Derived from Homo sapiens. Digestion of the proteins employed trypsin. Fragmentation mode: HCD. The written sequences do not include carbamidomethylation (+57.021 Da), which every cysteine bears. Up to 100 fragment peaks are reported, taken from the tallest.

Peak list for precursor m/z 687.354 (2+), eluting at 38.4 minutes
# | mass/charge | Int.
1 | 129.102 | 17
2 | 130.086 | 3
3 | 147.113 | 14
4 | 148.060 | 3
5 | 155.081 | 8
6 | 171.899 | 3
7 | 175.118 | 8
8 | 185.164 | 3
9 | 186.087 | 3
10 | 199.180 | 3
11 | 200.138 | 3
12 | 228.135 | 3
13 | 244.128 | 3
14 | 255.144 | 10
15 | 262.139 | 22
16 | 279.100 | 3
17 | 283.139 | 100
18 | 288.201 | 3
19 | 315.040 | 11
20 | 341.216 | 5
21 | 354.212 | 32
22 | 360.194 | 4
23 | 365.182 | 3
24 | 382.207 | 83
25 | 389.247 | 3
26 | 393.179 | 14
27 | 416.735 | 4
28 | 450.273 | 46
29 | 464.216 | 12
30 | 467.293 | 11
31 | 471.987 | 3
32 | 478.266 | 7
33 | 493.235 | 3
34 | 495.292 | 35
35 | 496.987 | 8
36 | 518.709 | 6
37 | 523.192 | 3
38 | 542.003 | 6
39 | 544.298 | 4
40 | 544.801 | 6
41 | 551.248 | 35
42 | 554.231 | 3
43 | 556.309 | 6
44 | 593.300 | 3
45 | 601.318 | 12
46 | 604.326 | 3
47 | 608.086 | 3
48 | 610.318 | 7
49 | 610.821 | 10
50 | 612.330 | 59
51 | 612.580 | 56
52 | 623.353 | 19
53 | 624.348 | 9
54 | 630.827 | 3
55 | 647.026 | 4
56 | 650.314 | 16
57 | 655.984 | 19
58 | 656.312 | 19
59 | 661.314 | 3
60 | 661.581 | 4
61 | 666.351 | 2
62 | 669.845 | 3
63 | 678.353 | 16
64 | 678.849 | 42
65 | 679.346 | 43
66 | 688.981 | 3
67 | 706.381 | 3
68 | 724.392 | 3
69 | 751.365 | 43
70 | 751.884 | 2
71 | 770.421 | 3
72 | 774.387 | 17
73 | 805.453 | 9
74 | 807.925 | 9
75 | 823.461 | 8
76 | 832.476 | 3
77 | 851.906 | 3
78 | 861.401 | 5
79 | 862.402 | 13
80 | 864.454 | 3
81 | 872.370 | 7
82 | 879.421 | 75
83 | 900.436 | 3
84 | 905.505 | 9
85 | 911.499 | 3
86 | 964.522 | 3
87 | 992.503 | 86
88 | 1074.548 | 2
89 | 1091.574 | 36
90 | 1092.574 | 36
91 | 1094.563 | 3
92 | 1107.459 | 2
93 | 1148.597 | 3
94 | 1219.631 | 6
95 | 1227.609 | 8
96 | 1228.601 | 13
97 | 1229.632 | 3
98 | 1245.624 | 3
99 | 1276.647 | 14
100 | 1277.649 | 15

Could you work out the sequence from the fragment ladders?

With a charge of 2+, the precursor at m/z 687.354 amounts to 1372.693 Da as a neutral molecule.

We read the y series from the C-terminus, starting from water plus a proton (19.018):
y1 147.113: +128.095 = K
y2 262.139: +115.026 = D
y3 393.179: +131.040 = M
y4 464.216: +71.037 = A
y5 551.248: +87.032 = S
y6 650.314: +99.066 = V
y7 751.365: +101.051 = T
y8 879.421: +128.056 = Q
y9 992.503: +113.082 = L/I
y10 1091.574: +99.071 = V
y11 1219.631: +128.057 = Q
y12 1276.647: +57.016 = G
Delta (MH+ - last y): 97.05 = P

b-ion ladder, read starting at the N-terminus, from a single proton (1.007):
b2 155.081: +154.074 = a gap that fits G + P (order open)
b3 283.139: +128.058 = Q
b4 382.207: +99.068 = V
b5 495.292: +113.085 = L/I
b6 623.353: +128.061 = Q
b7 724.392: +101.039 = T
b8 823.461: +99.069 = V
b ion 1227.609: +404.148 = a gap, not read here
Going from the last b ion to the whole peptide (MH+ minus water): 128.08 = K

Result: PGQVIQTVSAMDK, 1372.702 Da (calculated). The mass differences alone cannot distinguish L from I.

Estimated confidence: 99%
Explained peaks:
  129.102 y_1-H2O
  130.086 y_1-NH3
  147.113 y_1
  155.081 b_2
  186.087 internal GQ
  200.138 internal QV-CO
  228.135 internal QV
  244.128 y_2-H2O
  255.144 a_3
  262.139 y_2
  283.139 b_3
  341.216 internal QVI
  354.212 a_4
  365.182 b_4-NH3
  382.207 b_4
  393.179 y_3
  464.216 y_4
  467.293 a_5
  478.266 b_5-NH3
  495.292 b_5
  551.248 y_5
  601.318 y_11-H2O^2+
  610.318 y_11^2+
  623.353 b_6
  650.314 y_6
  678.353 prec-H2O^2+
  678.849 prec-NH3^2+
  679.346 prec-NH3^2+ M+1
  706.381 b_7-H2O
  724.392 b_7
  751.365 y_7
  805.453 b_8-H2O
  823.461 b_8
  861.401 y_8-H2O
  862.402 y_8-NH3
  879.421 y_8
  992.503 y_9
  1074.548 y_10-NH3
  1091.574 y_10
  1092.574 y_10 M+1
  1094.563 b_11-H2O
  1219.631 y_11
  1227.609 b_12
  1276.647 y_12
  1277.649 y_12 M+1